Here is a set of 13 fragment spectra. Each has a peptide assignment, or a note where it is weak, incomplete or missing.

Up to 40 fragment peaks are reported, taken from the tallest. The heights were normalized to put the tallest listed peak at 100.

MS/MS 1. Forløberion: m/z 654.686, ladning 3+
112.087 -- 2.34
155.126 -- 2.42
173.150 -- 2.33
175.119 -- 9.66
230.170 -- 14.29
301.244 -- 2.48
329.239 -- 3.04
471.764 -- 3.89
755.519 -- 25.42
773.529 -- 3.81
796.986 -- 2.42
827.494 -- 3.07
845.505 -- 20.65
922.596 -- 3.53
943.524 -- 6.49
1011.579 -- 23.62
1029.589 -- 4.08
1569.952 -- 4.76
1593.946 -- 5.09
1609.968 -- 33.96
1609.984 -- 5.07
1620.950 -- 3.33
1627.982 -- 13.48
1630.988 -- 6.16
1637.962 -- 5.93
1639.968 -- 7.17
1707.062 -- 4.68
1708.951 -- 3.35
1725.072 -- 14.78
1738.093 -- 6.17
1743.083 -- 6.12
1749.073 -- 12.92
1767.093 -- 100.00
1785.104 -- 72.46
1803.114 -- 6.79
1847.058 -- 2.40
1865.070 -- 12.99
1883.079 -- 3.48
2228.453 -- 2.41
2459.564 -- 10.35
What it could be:
- [+229.1629]-VK[+229.1629]S[+79.9663]PS[+79.9663]PK[+229.1629]SER [90%]
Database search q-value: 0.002
From protein: U2 snRNP-associated SURP motif-containing protein (U2SURP, O15042)
Neutral mass: 1961.036 Da
Residues whose order the peaks leave open: K2-S5, P6-E9
What each peak is:
* 112.087 = imm. R-NH3
* 175.119 = y1+
* 230.170 = cleaved tag
* 301.244 = a1+
* 329.239 = b1+
* 755.519 = b3-H3PO4+
* 827.494 = y5-H2O+
* 845.505 = y5+
* 1011.579 = y7-H3PO4+

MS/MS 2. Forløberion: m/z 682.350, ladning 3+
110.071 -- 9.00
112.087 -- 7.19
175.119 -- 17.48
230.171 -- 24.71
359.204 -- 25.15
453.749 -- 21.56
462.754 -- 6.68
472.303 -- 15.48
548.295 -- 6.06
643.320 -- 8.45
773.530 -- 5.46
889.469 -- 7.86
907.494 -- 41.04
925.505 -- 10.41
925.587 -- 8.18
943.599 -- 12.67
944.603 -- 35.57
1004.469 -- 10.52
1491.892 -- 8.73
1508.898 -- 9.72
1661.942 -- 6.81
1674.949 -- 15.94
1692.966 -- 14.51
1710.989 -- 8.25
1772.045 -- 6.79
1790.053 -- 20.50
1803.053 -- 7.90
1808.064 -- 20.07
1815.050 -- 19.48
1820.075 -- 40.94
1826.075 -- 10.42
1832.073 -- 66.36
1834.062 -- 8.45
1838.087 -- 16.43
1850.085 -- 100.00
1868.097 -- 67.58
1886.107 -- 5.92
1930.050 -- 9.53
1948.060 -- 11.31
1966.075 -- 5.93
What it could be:
- [+229.1629]-VK[+229.1629]SST[+79.9663]PPRQS[+79.9663]PSR [75%]
- [+229.1629]-VK[+229.1629]SS[+79.9663]TPPRQS[+79.9663]PSR [10%]
Localization is not certain.
From protein: Serine/arginine repetitive matrix protein 2 (SRRM2, Q9UQ35)
Neutral mass: 2044.028 Da
What each peak is (top candidate):
* 112.087 = imm. R-NH3
* 175.119 = y1+
* 230.171 = cleaved tag
* 359.204 = y3+
* 453.749 = y8-H3PO4++
* 472.303 = b5-H3PO4++
* 773.530 = b3+
* 943.599 = b5-H3PO4+
* 1004.469 = y8+

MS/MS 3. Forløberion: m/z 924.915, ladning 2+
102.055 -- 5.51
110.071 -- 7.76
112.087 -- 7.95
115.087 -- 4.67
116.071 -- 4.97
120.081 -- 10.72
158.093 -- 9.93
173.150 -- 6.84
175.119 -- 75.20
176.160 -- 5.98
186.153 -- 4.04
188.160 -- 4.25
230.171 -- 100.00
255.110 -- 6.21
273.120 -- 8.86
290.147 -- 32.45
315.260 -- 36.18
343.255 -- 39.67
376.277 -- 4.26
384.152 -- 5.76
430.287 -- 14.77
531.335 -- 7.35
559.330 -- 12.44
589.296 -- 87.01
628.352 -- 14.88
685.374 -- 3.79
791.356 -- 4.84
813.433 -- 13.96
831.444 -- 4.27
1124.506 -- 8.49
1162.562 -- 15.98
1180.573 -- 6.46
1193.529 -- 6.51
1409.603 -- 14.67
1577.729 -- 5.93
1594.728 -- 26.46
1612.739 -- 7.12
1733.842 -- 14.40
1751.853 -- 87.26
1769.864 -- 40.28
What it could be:
- [+229.1629]-ISES[+79.9663]GQFSDGLEDR [98%]
From protein: Transmembrane protein 163 (TMEM163, Q8TC26)
Neutral mass: 1847.815 Da
Residues whose order the peaks leave open: S4-F7, S8-D9, G10-E12
What each peak is:
* 102.055 = imm. E
* 112.087 = imm. R-NH3
* 120.081 = imm. F
* 158.093 = y1-NH3+
* 175.119 = y1+
* 230.171 = cleaved tag
* 273.120 = y2-NH3+
* 290.147 = y2+
* 315.260 = a1+
* 343.255 = b1+
* 430.287 = b2+
* 531.335 = a3+
* 559.330 = b3+
* 589.296 = y5+
* 628.352 = b4-H3PO4+
* 685.374 = b5-H3PO4+
* 791.356 = y7+
* 813.433 = b6-H3PO4+
* 1162.562 = b9-H3PO4+

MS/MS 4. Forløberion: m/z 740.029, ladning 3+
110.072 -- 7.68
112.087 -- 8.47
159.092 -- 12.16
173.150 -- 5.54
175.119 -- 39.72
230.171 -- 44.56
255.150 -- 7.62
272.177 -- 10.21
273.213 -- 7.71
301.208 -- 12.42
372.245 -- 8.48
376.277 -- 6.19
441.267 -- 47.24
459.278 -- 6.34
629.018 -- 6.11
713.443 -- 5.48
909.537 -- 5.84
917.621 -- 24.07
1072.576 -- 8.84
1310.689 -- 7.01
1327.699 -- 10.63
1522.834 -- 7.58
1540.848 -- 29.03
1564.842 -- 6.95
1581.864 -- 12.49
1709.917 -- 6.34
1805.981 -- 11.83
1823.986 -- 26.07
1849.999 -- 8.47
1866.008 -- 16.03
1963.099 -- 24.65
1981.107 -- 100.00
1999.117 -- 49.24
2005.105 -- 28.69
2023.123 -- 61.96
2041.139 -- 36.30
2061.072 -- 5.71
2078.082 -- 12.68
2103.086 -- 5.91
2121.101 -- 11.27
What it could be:
- [+229.1629]-AAS[+79.9663]PYSQRPAS[+79.9663]PTAIRR [60%]
- [+229.1629]-AAS[+79.9663]PYSQRPASPT[+79.9663]AIRR [15%]
- [+229.1629]-AASPYS[+79.9663]QRPAS[+79.9663]PTAIRR [5%]
Localization is not certain.
From protein: Plakophilin-4 (PKP4, Q99569)
Neutral mass: 2217.065 Da
What each peak is (top candidate):
* 112.087 = imm. R-NH3
* 175.119 = y1+
* 230.171 = cleaved tag
* 273.213 = a1+
* 301.208 = b1+
* 372.245 = b2+
* 441.267 = b3-H3PO4+
* 713.443 = y6+
* 1072.576 = b8-H3PO4+
* 1581.864 = y14-H3PO4+

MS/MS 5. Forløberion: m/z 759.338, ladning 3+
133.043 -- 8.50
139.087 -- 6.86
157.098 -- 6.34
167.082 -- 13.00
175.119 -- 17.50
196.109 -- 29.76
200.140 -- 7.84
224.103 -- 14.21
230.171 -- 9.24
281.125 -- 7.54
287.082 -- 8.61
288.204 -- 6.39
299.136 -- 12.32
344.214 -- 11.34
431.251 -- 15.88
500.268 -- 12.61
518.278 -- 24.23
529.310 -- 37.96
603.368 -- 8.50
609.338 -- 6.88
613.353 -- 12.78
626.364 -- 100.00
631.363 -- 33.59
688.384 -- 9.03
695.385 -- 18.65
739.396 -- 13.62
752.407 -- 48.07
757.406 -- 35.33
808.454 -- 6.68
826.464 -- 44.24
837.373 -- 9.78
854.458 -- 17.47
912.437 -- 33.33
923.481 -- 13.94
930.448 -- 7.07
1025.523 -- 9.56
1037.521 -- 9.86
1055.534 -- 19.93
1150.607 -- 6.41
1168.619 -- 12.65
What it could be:
- [+229.1629]-NSSLGS[+79.9663]PSNLC[+57.0215]GS[+79.9663]PPGSIR [98%]
From protein: RING finger protein unkempt homolog (UNK, Q9C0B0)
Neutral mass: 2274.992 Da
Residues whose order the peaks leave open: S6-S13, P15-S17
What each peak is:
* 133.043 = imm. C(cam)
* 175.119 = y1+
* 230.171 = cleaved tag
* 281.125 = int PSN-H2O
* 288.204 = y2+
* 299.136 = int PSN
* 344.214 = b1+
* 431.251 = b2+
* 500.268 = b3-H2O+
* 518.278 = b3+
* 529.310 = y5+
* 603.368 = a4+
* 609.338 = y6-NH3+
* 613.353 = b4-H2O+
* 626.364 = y6+
* 631.363 = b4+
* 688.384 = b5+
* 695.385 = y7-H3PO4+
* 752.407 = y8-H3PO4+
* 757.406 = b6-H3PO4+
* 837.373 = b6-H2O+
* 854.458 = b7-H3PO4+
* 912.437 = y9-H3PO4+
* 1025.523 = y10-H3PO4+
* 1055.534 = b9-H3PO4+
* 1168.619 = b10-H3PO4+

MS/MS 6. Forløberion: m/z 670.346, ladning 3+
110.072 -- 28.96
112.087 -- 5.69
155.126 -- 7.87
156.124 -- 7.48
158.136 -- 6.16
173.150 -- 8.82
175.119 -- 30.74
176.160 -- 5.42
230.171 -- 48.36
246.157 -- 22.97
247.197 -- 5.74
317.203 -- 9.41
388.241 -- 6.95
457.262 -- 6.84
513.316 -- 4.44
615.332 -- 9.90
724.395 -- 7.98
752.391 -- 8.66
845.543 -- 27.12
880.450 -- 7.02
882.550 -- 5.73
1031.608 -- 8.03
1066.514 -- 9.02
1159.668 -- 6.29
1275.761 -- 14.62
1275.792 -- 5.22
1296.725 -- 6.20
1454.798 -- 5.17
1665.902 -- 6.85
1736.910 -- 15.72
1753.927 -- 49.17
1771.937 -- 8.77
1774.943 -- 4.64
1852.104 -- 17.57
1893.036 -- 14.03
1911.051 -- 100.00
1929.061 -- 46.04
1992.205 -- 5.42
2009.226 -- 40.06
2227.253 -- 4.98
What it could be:
- [+229.1629]-SAS[+79.9663]ASHQADIK[+229.1629]EAR [85%]
- [+229.1629]-SASAS[+79.9663]HQADIK[+229.1629]EAR [10%]
Localization is not certain.
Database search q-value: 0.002
From protein: Delta(14)-sterol reductase LBR (LBR, Q14739)
Neutral mass: 2008.016 Da
Residues whose order the peaks leave open: A4-S5, A8-D9, I10-E12
What each peak is (top candidate):
* 110.072 = imm. H
* 112.087 = imm. R-NH3
* 175.119 = y1+
* 230.171 = cleaved tag
* 246.157 = y2+
* 317.203 = b1+
* 388.241 = b2+
* 457.262 = b3-H3PO4+
* 615.332 = b5-H3PO4+
* 752.391 = b6-H3PO4+
* 845.543 = y5+
* 880.450 = b7-H3PO4+
* 1031.608 = y7+
* 1066.514 = b9-H3PO4+
* 1159.668 = y8+
* 1296.725 = y9+
* 1454.798 = y11+
* 1665.902 = b12-H3PO4+

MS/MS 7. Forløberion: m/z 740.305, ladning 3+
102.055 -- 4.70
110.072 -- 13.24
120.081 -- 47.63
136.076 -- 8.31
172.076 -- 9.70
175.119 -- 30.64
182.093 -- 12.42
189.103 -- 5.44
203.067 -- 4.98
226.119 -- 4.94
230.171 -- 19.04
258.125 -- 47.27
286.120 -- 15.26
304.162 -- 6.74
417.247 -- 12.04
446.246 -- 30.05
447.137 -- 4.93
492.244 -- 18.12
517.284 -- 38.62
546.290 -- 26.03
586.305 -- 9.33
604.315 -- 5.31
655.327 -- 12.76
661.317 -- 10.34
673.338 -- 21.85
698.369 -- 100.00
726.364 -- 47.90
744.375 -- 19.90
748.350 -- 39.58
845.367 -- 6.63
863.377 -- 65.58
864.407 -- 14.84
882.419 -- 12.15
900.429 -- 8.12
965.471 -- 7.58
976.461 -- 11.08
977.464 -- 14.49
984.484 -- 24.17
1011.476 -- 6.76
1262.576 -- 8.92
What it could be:
- [+229.1629]-TDASS[+79.9663]ASS[+79.9663]FLDSDELER [45%]
- [+229.1629]-TDASS[+79.9663]AS[+79.9663]SFLDSDELER [35%]
- [+229.1629]-TDASSAS[+79.9663]S[+79.9663]FLDSDELER [15%]
Localization is not certain.
From protein: RNA-binding protein 39 (RBM39, Q14498)
Neutral mass: 2217.893 Da
What each peak is (top candidate):
* 102.055 = imm. E
* 120.081 = imm. F
* 175.119 = y1+
* 203.067 = int DS
* 230.171 = cleaved tag
* 304.162 = y2+
* 417.247 = y3+
* 446.246 = b2+
* 447.137 = int DSDE
* 517.284 = b3+
* 546.290 = y4+
* 586.305 = b4-H2O+
* 604.315 = b4+
* 661.317 = y5+
* 673.338 = b5-H3PO4+
* 744.375 = b6-H3PO4+
* 748.350 = y6+
* 845.367 = y7-H2O+
* 863.377 = y7+
* 976.461 = y8+

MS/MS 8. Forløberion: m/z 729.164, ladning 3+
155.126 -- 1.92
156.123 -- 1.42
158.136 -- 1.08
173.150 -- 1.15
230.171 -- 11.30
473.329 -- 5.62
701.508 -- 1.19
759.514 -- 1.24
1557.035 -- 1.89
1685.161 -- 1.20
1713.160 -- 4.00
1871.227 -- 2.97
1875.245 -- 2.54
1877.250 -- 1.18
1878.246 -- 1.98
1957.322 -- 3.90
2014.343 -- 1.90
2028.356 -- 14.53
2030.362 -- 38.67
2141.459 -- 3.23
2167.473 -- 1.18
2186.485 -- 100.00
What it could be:
- [+229.1629]-TAK[+229.1629]PK[+229.1629]AAK[+229.1629]PK[+229.1629] [60%]
Neutral mass: 2184.470 Da
What each peak is:
* 230.171 = cleaved tag
* 473.329 = y2+
* 759.514 = b3+
* 1685.161 = a8+
* 1713.160 = b8+

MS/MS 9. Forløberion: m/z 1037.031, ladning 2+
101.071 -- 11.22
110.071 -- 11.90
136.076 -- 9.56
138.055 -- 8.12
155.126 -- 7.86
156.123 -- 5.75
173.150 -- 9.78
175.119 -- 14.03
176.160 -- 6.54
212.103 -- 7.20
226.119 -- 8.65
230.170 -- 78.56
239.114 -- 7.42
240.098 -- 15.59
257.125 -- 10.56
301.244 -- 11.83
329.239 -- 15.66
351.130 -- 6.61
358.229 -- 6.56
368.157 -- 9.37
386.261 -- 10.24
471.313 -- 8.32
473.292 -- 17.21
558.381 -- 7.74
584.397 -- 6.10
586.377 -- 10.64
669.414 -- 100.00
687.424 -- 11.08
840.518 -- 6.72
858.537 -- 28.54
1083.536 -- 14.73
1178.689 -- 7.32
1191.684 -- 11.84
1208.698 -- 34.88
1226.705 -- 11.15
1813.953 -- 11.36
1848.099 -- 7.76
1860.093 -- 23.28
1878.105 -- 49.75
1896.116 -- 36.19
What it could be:
- [+229.1629]-VGSLT[+79.9663]PPSS[+79.9663]PK[+229.1629]TQR [70%]
- [+229.1629]-VGSLTPPS[+79.9663]S[+79.9663]PK[+229.1629]TQR [15%]
- [+229.1629]-VGSLT[+79.9663]PPS[+79.9663]SPK[+229.1629]TQR [10%]
Localization is not certain.
From protein: AP2-associated protein kinase 1 (AAK1, Q2M2I8)
Neutral mass: 2072.047 Da
What each peak is (top candidate):
* 101.071 = imm. Q
* 175.119 = y1+
* 230.170 = cleaved tag
* 301.244 = a1+
* 329.239 = b1+
* 386.261 = b2+
* 473.292 = b3+
* 558.381 = a4+
* 586.377 = b4+
* 669.414 = b5-H3PO4+
* 840.518 = y5-H2O+
* 858.537 = y5+
* 1208.698 = y9-H3PO4+

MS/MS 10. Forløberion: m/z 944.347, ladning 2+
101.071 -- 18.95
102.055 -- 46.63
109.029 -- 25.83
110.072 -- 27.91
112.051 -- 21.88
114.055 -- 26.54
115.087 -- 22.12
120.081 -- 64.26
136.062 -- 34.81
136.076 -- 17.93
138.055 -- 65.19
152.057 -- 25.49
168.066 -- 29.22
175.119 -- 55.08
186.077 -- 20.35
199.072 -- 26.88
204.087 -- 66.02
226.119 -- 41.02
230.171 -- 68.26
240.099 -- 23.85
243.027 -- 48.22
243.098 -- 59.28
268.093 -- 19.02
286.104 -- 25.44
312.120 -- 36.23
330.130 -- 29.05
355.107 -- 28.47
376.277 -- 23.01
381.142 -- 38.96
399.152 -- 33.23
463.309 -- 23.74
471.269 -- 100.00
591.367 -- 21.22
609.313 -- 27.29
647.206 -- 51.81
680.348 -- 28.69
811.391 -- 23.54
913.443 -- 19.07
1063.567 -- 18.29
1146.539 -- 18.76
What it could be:
- [+42.0106]-AESSESFT[+79.9663]MASS[+79.9663]PAQR [25%]
- [+42.0106]-AESSES[+79.9663]FTMASS[+79.9663]PAQR [15%]
- [+42.0106]-AESSESFTMAS[+79.9663]S[+79.9663]PAQR [10%]
- [+42.0106]-AESSESFT[+79.9663]MAS[+79.9663]SPAQR [10%]
Localization is not certain.
Neutral mass: 1886.679 Da
What each peak is (top candidate):
* 101.071 = imm. Q
* 102.055 = imm. E
* 114.055 = b1+
* 120.081 = imm. F
* 175.119 = y1+
* 243.098 = b2+
* 312.120 = b3-H2O+
* 330.130 = b3+
* 399.152 = b4-H2O+
* 471.269 = y4+

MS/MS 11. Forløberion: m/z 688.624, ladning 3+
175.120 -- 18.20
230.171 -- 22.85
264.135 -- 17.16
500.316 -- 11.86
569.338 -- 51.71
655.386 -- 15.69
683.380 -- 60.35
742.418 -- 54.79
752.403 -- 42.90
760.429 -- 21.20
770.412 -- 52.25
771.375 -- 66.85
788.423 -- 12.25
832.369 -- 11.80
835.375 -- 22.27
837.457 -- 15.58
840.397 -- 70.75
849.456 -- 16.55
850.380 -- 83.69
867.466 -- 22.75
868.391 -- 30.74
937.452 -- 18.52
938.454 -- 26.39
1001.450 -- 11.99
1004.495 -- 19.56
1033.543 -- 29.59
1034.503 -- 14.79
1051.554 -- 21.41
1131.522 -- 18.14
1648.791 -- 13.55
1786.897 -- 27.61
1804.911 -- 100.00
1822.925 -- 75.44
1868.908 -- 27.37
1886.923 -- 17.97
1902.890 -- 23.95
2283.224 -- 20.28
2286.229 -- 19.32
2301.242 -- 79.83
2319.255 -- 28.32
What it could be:
- [+229.1629]-RNS[+79.9663]NSPPS[+79.9663]PSSM[+15.9949]NQR [90%]
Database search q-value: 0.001
From protein: Interferon regulatory factor 2-binding protein 2 (IRF2BP2, Q7Z5L9)
Neutral mass: 2062.850 Da
Residues whose order the peaks leave open: R1-N2, S3-S5, P6-S8, P9-Q14
What each peak is:
* 175.120 = y1+
* 230.171 = cleaved tag
* 500.316 = b2+
* 569.338 = b3-H3PO4+
* 683.380 = b4-H3PO4+
* 770.412 = b5-H3PO4+
* 771.375 = y7-CH4SO+
* 832.369 = b13-H3PO4++
* 835.375 = y7+
* 840.397 = a5+
* 850.380 = b5-H2O+
* 867.466 = b6-H3PO4+
* 868.391 = b5+
* 1001.450 = y9-H3PO4+
* 1131.522 = b8-H3PO4+

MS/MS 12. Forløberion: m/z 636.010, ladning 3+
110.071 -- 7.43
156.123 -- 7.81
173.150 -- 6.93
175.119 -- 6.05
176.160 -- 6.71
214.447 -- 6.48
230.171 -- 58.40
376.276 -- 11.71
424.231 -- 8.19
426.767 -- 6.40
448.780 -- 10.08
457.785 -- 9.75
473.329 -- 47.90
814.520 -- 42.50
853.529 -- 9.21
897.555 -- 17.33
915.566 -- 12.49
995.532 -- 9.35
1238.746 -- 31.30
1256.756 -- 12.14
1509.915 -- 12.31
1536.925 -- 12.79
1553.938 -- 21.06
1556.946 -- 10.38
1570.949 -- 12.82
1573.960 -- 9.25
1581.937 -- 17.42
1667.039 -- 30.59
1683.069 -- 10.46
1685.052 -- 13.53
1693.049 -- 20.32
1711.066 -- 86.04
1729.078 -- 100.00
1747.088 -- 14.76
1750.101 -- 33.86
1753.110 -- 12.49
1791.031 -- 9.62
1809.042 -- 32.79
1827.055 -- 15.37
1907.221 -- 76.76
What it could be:
- [+229.1629]-TK[+229.1629]GS[+79.9663]PRTS[+79.9663]PK[+229.1629] [75%]
- [+229.1629]-TK[+229.1629]GS[+79.9663]PRT[+79.9663]SPK[+229.1629] [10%]
- [+229.1629]-T[+79.9663]K[+229.1629]GSPRTS[+79.9663]PK[+229.1629] [5%]
Localization is not certain.
From protein: Enhancer of mRNA-decapping protein 4 (EDC4, Q6P2E9)
Neutral mass: 1905.008 Da
What each peak is (top candidate):
* 230.171 = cleaved tag
* 376.276 = y1+
* 448.780 = y6-H3PO4++
* 473.329 = y2+
* 814.520 = b4-H3PO4+

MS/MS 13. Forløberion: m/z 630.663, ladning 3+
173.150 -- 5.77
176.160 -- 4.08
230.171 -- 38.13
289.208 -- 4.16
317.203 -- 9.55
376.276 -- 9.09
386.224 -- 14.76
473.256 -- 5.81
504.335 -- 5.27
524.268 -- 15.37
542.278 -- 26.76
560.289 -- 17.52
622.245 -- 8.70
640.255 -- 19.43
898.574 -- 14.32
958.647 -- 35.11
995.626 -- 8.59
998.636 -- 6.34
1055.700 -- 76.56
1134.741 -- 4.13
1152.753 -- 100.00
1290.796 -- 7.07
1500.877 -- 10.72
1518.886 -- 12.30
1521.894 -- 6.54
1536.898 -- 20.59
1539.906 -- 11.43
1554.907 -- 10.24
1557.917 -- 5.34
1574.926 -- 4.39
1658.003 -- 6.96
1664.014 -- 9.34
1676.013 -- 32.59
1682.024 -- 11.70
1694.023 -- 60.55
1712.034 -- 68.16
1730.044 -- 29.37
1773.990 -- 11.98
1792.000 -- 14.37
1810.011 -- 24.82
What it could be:
- [+229.1629]-SS[+79.9663]SS[+79.9663]PPPK[+229.1629]QK[+229.1629] [65%]
- [+229.1629]-SSS[+79.9663]S[+79.9663]PPPK[+229.1629]QK[+229.1629] [25%]
Localization is not certain.
From protein: Serine/arginine repetitive matrix protein 2 (SRRM2, Q9UQ35)
Neutral mass: 1888.967 Da
What each peak is (top candidate):
* 230.171 = cleaved tag
* 289.208 = a1+
* 317.203 = b1+
* 376.276 = y1+
* 386.224 = b2-H3PO4+
* 473.256 = b3-H3PO4+
* 504.335 = y2+
* 640.255 = b4-H3PO4+
* 958.647 = y4+
* 1055.700 = y5+
* 1152.753 = y6+

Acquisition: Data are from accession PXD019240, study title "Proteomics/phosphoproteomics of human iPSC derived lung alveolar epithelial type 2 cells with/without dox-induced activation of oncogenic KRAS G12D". The biological source of the sample is Homo sapiens. The proteins were cleaved with trypsin. Acquisition was done on Q Exactive HF-X. The peak lists were processed by MaxQuant, which moves fragments of known charge to their 1+ m/z.